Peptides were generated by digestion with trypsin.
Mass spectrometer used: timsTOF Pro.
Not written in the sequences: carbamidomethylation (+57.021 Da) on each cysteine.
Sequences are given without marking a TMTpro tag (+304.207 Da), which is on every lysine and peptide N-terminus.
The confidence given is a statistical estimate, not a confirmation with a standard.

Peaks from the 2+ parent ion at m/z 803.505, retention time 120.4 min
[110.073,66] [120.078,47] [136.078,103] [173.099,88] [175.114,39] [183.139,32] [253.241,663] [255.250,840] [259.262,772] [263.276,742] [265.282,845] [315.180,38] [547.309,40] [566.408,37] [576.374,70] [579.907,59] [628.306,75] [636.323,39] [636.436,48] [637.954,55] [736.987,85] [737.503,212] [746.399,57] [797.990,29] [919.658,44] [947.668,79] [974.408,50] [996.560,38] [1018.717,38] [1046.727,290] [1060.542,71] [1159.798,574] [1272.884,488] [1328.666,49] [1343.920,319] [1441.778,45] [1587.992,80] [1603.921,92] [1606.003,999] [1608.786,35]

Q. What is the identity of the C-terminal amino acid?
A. D, that is, aspartate.

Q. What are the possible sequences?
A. KPLVIIAED 99%

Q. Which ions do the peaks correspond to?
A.
b1 737.503
b4 1046.727
b5 1159.798
b6 1272.884
b7 1343.920
b8++ 736.987
a3 919.658
a4 1018.717
parent 1606.003